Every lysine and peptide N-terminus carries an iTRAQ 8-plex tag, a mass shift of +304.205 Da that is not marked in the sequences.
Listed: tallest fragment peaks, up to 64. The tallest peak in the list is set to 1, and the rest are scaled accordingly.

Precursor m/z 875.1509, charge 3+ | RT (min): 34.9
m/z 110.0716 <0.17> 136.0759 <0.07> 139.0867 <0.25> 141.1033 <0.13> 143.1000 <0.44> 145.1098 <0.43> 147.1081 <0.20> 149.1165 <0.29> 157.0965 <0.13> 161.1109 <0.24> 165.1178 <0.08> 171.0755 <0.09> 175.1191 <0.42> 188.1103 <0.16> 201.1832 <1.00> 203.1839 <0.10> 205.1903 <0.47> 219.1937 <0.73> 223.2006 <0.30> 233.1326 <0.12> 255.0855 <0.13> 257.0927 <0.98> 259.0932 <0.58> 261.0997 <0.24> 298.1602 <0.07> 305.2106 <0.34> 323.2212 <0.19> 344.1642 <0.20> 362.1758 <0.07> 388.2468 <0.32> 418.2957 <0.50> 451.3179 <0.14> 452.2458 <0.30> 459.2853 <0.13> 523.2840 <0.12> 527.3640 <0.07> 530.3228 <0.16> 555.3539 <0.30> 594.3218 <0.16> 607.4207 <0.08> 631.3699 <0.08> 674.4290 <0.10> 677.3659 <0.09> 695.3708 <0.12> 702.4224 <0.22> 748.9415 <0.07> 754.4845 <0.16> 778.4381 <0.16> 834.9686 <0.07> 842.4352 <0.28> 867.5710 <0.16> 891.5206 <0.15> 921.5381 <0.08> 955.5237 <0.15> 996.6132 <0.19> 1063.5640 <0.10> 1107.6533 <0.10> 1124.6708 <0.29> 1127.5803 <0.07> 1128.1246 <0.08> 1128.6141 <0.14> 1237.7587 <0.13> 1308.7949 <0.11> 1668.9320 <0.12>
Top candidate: M[+15.9949]AATFIGN[+0.9840]STAIQELFKR
Match probability: 98%
PTMs: oxidation on M1 and deamidation on N8
Formula: C103[13C]14H191N29[15N]2O34S
Theoretical neutral mass: 2622.4301 Da
Backbone bonds with an ion: 15 of 17
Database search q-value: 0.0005
Residues whose order the peaks leave open: G7-N8, S9-T10
Fragment ions:
| m/z | ion |
|---|---|
| 175.1191 | y1 |
| 305.2106 | tag ion |
| 452.2458 | b1 |
| 459.2853 | b2-CH4SO |
| 523.2840 | b2 |
| 530.3228 | b3-CH4SO |
| 594.3218 | b3 |
| 607.4207 | y2 |
| 631.3699 | b4-CH4SO |
| 677.3659 | b4-H2O |
| 695.3708 | b4 |
| 748.9415 | y10++ |
| 754.4845 | y3 |
| 778.4381 | b5-CH4SO |
| 834.9686 | y12++ |
| 842.4352 | b5 |
| 867.5710 | y4 |
| 891.5206 | b6-CH4SO |
| 955.5237 | b6 |
| 996.6132 | y5 |
| 1107.6533 | y6-NH3 |
| 1124.6708 | y6 |
| 1127.5803 | b8 |
| 1237.7587 | y7 |
| 1308.7949 | y8 |
| 1668.9320 | y12 |

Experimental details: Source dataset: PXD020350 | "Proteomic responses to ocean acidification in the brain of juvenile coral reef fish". This sample is of Acanthochromis polyacanthus origin. The sample: material: whole brain; time: juvenile, 5 weeks old; extract: protein, tryptic peptides, SCX fractionated; mixed channels: control and elevated CO2 (short-term, long-term, inter-generational) for sensitive and tolerant parental phenotypes. Protease used: trypsin. The instrument used was Q Exactive HF.